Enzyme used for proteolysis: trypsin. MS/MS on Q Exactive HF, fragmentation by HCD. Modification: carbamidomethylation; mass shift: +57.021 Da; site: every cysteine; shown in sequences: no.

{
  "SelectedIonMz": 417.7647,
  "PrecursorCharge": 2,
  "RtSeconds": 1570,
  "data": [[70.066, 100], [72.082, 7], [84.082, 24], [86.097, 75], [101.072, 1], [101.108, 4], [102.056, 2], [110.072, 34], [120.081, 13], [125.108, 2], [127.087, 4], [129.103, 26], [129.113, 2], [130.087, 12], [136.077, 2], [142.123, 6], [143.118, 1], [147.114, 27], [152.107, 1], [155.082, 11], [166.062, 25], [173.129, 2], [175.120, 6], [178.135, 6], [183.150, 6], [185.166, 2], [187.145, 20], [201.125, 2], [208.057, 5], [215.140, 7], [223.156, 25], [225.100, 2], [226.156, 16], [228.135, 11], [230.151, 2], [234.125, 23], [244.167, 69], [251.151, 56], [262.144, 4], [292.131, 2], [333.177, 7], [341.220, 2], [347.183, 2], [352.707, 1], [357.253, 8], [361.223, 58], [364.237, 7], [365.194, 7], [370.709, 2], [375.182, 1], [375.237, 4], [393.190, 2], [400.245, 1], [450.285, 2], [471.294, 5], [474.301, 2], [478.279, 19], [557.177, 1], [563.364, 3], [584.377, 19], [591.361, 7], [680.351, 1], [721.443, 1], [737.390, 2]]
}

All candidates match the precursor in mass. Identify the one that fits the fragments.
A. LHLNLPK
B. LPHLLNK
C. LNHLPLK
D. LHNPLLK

A. Count of matched b and y ions: 11 for A, 4 for B, 7 for C and 6 for D.

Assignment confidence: 0.99
Annotation: 147.114 y1 +K, 244.167 y2 +P, 357.253 y3 +L, 471.294 y4 +N, 584.377 y5 +L, 721.443 y6 +H, 361.223 y6^2, 251.151 b2 +LH, 364.237 b3 +L, 478.279 b4 +N, 591.361 b5 +L, 129.103 y1-18, 130.087 y1-17, 226.156 y2-18, 352.707 y6-17^2, 223.156 a2, 450.285 a4, 228.135 int LN, 341.220 int LNL, 365.194 int HLN, 70.066 Imm-P, 84.082 Imm-K-17, 86.097 Imm-L/I, 101.108 Imm-K, 110.072 Imm-H